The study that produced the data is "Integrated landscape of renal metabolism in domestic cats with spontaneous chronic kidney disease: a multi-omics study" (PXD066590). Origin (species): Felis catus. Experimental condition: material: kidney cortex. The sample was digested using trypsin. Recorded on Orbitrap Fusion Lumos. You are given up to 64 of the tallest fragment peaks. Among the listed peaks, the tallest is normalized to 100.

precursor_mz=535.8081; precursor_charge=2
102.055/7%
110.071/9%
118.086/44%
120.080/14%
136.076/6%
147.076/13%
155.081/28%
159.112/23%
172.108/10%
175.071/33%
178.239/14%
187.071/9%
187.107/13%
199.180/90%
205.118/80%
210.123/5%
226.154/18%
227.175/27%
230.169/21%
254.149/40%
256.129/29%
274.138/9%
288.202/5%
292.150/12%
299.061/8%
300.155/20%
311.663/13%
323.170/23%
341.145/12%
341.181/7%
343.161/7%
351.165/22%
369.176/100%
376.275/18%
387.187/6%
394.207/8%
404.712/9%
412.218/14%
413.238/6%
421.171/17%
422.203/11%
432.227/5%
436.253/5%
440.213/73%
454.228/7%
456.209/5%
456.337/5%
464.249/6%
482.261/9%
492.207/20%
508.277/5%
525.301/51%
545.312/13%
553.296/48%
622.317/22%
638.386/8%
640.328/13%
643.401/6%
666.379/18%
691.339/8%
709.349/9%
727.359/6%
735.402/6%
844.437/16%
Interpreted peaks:
y1	118.086
y2-H2O	187.107
a2	199.180
y2	205.118
b2	227.175
int. PGV	254.149
y3-H2O	274.138
y3	292.150
int. DAL	300.155
int. GVDA	343.161
int. PGVD	369.176
int. DALS	387.187
int. PGVDA	440.213
int. PGVDAL	553.296
a7	638.386
b7	666.379
y9	844.437
Assignment: ILPGVDALSSV
Match probability: 0.99
Mods: none | Monoisotopic mass: 1069.6019 Da | Error: -0.3 ppm | Matched intensity: 50% | Bond coverage: 5 of 10 | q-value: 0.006 | Measured neutral mass: 1069.602 Da